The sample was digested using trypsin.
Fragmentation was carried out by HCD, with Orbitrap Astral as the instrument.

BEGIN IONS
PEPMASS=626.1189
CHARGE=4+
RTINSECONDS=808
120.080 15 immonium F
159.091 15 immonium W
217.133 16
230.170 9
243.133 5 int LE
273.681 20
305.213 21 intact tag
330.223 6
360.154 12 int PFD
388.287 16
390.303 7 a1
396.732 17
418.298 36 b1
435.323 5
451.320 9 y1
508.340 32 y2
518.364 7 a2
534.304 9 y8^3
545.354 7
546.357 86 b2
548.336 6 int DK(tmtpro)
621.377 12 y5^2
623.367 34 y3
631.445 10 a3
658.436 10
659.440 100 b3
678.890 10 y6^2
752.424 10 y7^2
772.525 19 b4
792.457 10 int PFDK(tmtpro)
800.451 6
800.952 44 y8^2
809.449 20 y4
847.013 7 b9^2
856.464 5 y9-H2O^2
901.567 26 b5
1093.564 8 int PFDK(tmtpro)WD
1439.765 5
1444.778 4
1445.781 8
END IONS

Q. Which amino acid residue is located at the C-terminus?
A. Lysine, symbol K.

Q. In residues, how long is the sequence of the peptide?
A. 13 residues in total.

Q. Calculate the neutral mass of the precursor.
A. That works out to 2500.446 Da: (m/z − 1.00728) × 4.

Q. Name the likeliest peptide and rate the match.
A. (tmtpro)-LQLLEPFDK(tmtpro)WDGK(tmtpro)
Posterior probability: 99%

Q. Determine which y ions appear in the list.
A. y1, y2, y3, y4, y5, y6, y7 and y8.

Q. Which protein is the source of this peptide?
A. Aconitate hydratase, mitochondrial (ACO2, Q99798), residues 565 to 577.